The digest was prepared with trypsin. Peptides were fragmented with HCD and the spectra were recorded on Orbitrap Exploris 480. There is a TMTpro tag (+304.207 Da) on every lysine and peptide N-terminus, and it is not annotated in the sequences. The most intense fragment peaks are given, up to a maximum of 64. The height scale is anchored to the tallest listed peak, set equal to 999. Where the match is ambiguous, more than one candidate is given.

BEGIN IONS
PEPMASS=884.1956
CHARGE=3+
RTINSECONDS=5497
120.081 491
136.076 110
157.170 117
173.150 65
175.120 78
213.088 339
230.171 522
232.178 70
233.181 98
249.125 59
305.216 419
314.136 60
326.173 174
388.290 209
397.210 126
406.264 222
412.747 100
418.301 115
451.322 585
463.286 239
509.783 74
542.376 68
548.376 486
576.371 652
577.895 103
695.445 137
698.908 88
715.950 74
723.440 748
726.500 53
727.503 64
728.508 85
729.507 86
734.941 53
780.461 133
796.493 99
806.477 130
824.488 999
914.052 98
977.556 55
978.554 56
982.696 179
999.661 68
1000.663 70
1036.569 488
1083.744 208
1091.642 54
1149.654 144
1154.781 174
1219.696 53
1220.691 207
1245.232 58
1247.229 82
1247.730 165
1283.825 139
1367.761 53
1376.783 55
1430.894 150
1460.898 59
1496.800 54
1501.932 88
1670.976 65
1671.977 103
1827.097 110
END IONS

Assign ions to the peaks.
[(451.322, "y1"), (982.696, "y3"), (1083.744, "y4"), (542.376, "y4²⁺"), (1154.781, "y5"), (577.895, "y5²⁺"), (1283.825, "y6"), (1430.894, "y7"), (715.950, "y7²⁺"), (1501.932, "y8"), (1827.097, "y11"), (914.052, "y11²⁺"), (406.264, "b1"), (463.286, "b2"), (576.371, "b3"), (723.440, "b4"), (824.488, "b5"), (1036.569, "b7"), (1149.654, "b8"), (1220.691, "b9"), (1367.761, "b10"), (1496.800, "b11"), (806.477, "b5-H2O"), (548.376, "a3"), (695.445, "a4"), (796.493, "a5"), (213.088, "int. PD"), (249.125, "int. FT"), (314.136, "int. TPD"), (326.173, "int. PDL"), (397.210, "int. PDLA"), (120.081, "immonium F"), (305.216, "intact tag")]

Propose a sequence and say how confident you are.
TGLFTPDLAFEATVKK
Conf.: almost certain, 99%

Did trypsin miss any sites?
Yes; the enzyme missed 1, after K15.